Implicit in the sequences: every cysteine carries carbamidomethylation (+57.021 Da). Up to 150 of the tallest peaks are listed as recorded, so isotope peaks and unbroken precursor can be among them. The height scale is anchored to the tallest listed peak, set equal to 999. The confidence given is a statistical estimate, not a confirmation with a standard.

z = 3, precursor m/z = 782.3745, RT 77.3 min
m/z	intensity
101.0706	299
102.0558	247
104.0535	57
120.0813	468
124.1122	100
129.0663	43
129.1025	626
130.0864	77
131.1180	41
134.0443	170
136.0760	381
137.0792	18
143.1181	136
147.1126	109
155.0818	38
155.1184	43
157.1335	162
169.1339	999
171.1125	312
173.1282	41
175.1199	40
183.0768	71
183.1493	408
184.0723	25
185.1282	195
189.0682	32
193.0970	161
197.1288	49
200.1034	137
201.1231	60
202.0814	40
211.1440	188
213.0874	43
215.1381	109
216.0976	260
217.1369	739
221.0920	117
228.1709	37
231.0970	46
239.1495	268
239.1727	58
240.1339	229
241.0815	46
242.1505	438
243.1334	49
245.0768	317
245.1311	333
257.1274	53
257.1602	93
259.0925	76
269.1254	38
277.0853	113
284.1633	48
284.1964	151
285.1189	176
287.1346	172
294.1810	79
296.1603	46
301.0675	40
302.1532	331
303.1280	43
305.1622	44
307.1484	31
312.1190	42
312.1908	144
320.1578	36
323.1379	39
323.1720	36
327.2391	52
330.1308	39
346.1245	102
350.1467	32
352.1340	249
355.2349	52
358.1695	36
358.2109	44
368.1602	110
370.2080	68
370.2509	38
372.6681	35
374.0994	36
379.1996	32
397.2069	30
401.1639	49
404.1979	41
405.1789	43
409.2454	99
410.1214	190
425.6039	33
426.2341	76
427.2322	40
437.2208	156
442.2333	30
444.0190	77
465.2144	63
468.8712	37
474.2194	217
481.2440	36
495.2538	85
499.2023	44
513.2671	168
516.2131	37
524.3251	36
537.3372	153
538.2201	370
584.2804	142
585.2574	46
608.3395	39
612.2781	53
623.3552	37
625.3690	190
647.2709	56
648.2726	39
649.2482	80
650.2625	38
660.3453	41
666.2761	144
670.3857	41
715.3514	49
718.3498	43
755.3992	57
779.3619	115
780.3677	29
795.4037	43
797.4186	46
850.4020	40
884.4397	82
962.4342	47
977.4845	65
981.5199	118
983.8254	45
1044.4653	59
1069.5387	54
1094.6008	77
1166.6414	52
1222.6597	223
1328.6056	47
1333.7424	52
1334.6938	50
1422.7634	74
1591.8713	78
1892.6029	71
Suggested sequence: LMGYFPITNSLEEALQKM(+15.99)ED [90%]
Modifications: oxidation on M18
Matched intensity: 38%
Backbone bonds with an ion: 10 of 19
Protein: Anti-sigma factor antagonist (FUT82_07460, A0A0B7H111)
Marked peaks: 101.0706 = imm. Q, 102.0558 = imm. E, 104.0535 = imm. M, 120.0813 = imm. F, 134.0443 = y1, 136.0760 = imm. Y, 137.0792 = imm. Y 13C, 217.1369 = a2, 245.0768 = y2-H2O, 245.1311 = b2, 285.1189 = internal TNS-H2O, 294.1810 = internal PIT-H2O, 302.1532 = b3, 303.1280 = internal TNS, 312.1190 = internal EEA-H2O, 312.1908 = internal PIT, 330.1308 = internal EEA, 346.1245 = y3-CH4SO, 352.1340 = internal MGY, 358.2109 = internal FPI, 368.1602 = internal GYF, 404.1979 = internal QKM(+15.99), 405.1789 = internal KM(+15.99)E, 410.1214 = y3, 426.2341 = internal PITN, 437.2208 = a4, 465.2144 = b4, 474.2194 = y4-CH4SO, 499.2023 = internal MGYF, 513.2671 = internal PITNS, 538.2201 = y4, 612.2781 = b5, 649.2482 = y5-NH3, 666.2761 = y5, 779.3619 = y6, 780.3677 = y6 13C, 850.4020 = y7
Likely also present: IGIASQALGLAQGALDETVKYVK (3+), giving 147.1126 = y1, 171.1125 = b2, 284.1964 = b3, 355.2349 = b4, 409.2454 = y3, 537.3372 = y4, 981.5199 = y8, 1094.6008 = y9, 1222.6597 = y11, 1591.8713 = y15

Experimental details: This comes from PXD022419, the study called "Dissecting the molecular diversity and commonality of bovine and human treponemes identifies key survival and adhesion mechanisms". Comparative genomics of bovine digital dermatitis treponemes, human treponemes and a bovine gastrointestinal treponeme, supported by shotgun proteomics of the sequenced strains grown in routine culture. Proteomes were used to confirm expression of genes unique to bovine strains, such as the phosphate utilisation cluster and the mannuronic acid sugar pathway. Conditions of this sample: material: cell pellet. Proteins were subjected to digestion with trypsin. The instrument used was Q Exactive.